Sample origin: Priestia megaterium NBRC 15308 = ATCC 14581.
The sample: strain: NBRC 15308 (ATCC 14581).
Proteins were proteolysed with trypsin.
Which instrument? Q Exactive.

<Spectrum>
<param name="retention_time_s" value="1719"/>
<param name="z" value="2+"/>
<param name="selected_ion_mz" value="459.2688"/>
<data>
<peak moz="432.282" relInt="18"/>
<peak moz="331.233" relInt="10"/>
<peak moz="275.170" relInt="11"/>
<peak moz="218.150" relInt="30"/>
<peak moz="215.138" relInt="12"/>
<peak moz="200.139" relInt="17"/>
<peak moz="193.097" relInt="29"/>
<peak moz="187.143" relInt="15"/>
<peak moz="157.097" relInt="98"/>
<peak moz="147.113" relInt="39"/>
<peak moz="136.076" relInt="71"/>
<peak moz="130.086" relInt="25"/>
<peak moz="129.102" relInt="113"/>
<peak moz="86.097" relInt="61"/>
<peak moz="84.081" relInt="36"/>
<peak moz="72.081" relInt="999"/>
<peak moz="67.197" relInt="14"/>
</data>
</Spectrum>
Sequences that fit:
* VGDTITLAK, 99%
Formula: C40H72N10O14
Calculated mass: 916.5229 Da
Matched intensity: 92%
From protein: Elongation factor 4 (lepA, A0A0B6AJY3)
Protein positions: 279-287
Taxon: Priestia megaterium
Marked peaks: 72.081 [imm. V], 129.102 [a2], 157.097 [b2], 86.097 [imm. L/I], 147.113 [y1], 84.081 [imm. K-NH3], 218.150 [y2], 130.086 [y1-NH3], 432.282 [y4], 200.139 [y2-H2O], 187.143 [internal TI-CO], 215.138 [internal TI], 331.233 [y3]